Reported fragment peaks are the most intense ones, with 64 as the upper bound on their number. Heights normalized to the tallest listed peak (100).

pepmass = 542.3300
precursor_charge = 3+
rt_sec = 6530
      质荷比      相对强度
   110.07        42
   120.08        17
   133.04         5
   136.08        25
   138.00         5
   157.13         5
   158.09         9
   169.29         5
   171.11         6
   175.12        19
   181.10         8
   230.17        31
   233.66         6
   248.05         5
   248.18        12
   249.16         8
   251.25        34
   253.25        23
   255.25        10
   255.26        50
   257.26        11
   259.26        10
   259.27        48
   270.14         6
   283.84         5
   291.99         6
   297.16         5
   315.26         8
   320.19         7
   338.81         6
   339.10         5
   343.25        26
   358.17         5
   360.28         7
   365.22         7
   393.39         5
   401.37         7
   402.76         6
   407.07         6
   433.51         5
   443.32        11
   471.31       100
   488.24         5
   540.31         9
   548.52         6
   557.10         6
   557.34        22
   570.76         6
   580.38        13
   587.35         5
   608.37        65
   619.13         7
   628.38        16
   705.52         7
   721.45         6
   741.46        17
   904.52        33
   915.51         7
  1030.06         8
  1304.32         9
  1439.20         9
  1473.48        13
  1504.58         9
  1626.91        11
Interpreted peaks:
175.12 → y1
557.34 → y5
628.38 → y6
741.46 → y7
904.52 → y8
343.25 → b1
471.31 → b2
608.37 → b3
721.45 → b4
158.09 → y1-NH3
540.31 → y5-NH3
315.26 → a1
443.32 → a2
580.38 → a3
270.14 → int. APT
110.07 → H immonium
136.08 → Y immonium
230.17 → tag ion
Putative peptide: (+229.16)-LQHIYLAPTALR
ID confidence: almost certain, 99%
PTMs: a TMT 6/10/11-plex tag on the N-terminus; Formula: C73[13C]4H126N19[15N]O18; Monoisotopic mass: 1623.9664 Da; Mass error: +1.1 ppm; Share of listed intensity explained: 50%; Cleavages seen: 8 of 11; Protein's organism: Mytilus galloprovincialis; Precursor neutral mass: 1623.968 Da

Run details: Taxon: Mytilus galloprovincialis. Conditions of this sample: run type: fraction series; material: hemocytes; tmt mix: 5 control and 5 Vibrio splendidus infected pools; fraction: high pH fraction 8. Digestion: trypsin. Recorded on LTQ Orbitrap Elite.